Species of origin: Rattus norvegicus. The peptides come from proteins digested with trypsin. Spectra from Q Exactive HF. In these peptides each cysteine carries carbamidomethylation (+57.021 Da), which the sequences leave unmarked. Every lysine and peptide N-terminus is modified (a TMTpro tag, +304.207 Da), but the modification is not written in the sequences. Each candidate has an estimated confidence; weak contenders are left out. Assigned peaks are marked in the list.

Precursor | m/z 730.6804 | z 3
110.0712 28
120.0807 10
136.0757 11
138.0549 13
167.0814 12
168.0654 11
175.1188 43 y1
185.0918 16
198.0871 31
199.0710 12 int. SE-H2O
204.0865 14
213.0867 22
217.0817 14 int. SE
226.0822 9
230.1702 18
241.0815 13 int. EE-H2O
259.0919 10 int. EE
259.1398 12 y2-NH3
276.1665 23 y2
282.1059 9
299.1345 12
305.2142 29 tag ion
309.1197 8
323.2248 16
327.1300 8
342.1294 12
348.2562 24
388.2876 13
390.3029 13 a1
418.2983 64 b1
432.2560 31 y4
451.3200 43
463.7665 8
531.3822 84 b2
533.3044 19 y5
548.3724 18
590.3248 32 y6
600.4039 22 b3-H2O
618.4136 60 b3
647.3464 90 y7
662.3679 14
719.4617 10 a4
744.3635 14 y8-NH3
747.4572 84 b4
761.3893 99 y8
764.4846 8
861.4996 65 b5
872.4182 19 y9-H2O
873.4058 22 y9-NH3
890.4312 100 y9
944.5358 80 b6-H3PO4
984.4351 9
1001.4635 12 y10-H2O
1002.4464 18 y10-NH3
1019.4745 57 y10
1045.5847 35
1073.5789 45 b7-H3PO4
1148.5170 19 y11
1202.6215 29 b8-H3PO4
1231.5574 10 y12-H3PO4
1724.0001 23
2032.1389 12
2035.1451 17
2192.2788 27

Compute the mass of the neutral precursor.
Applying (m/z − 1.00728) × 3 yields 2189.019 Da.

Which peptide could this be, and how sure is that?
1. LLSENT(ph)EEENGGTGVTR: 99%

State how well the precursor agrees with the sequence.
Referenced to the computed m/z of 730.6797, the error is +0.9 ppm.